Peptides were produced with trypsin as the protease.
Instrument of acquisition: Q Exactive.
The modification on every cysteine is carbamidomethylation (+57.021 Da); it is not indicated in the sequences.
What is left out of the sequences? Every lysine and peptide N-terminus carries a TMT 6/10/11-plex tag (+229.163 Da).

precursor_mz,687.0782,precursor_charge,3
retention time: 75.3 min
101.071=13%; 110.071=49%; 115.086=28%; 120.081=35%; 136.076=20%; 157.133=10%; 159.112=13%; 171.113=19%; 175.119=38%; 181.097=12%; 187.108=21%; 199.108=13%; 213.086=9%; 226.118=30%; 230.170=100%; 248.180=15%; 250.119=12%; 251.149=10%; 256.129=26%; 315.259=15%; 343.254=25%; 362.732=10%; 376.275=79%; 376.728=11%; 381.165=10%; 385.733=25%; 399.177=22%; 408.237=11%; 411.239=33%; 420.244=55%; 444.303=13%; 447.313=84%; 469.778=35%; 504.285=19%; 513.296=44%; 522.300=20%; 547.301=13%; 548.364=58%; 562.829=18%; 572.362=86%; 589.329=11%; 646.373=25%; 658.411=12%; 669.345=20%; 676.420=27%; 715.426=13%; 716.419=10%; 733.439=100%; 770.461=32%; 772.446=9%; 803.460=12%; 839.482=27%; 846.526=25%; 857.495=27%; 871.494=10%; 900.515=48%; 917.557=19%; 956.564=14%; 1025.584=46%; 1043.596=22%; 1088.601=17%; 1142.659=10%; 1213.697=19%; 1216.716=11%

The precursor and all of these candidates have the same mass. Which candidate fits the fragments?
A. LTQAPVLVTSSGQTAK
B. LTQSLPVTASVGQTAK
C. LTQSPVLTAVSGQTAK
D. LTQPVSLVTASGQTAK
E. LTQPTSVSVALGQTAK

Answer: E

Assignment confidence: 99%
Identified fragments: y1 376.275; y2 447.313; y3 548.364; y4 676.420; y5 733.439; y6 846.526; y7 917.557; b1 343.254; b2 444.303; b3 572.362; b5 770.461; b6 857.495; b7 956.564; b8 1043.596; b9 1142.659; b10 1213.697; y4-H2O 658.411; y5-H2O 715.426; y5-NH3 716.419; b6-H2O 839.482; b8-H2O 1025.584; a1 315.259; int(SV-CO) 159.112; int(VA) 171.113; int(PT-H2O) 181.097; int(SV) 187.108; int(PT) 199.108; int(QP) 226.118; imm Q 101.071; whole tag 230.170